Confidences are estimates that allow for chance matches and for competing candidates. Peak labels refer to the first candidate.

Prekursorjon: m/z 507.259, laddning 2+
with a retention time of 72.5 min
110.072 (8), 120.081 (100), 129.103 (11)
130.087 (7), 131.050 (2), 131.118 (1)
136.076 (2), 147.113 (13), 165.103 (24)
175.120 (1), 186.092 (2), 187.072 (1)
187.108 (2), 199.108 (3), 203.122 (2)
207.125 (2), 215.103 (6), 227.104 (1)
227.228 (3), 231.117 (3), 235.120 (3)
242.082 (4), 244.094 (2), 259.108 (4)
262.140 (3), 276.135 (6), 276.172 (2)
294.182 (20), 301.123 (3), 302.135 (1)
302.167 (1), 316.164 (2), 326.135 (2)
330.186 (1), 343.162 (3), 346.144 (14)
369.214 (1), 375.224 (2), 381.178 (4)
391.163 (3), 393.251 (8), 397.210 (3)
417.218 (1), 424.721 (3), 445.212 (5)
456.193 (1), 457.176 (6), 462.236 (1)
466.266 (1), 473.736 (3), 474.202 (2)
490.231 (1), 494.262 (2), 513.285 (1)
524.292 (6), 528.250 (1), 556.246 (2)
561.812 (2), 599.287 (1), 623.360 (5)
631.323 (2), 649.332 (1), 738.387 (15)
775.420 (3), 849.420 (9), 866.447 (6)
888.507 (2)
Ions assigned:
147.113  y1 +K
294.182  y2 +F
393.251  y3 +V
524.292  y4 +M
623.360  y5 +V
738.387  y6 +D
866.447  y7 +Q
276.135  b2 +FQ
391.163  b3 +D
490.231  b4 +V
129.103  y1-H2O
130.087  y1-NH3
276.172  y2-H2O
849.420  y7-NH3
424.721  y7-H2O++
259.108  b2-NH3
462.236  a4
187.108  internal-DV-CO
203.122  internal-VM-CO
215.103  internal-DV
231.117  internal-VM
244.094  internal-QD
330.186  internal-VMV
343.162  internal-QDV
346.144  internal-DVM
445.212  internal-DVMV
474.202  internal-QDVM
120.081  Imm-F
Ranking:
1) FQDVMVFK, probability 99%
Mods: none
Molecular formula: C48H72N10O12S
Theoretical neutral mass: 1012.5052 Da
Matched intensity: 71%
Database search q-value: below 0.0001
Observed mass: 1012.503 Da

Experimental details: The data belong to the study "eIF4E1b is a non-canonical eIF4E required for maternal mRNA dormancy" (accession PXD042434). Derived from Danio rerio. Proteins were proteolysed with trypsin. Fragmentation was carried out by HCD.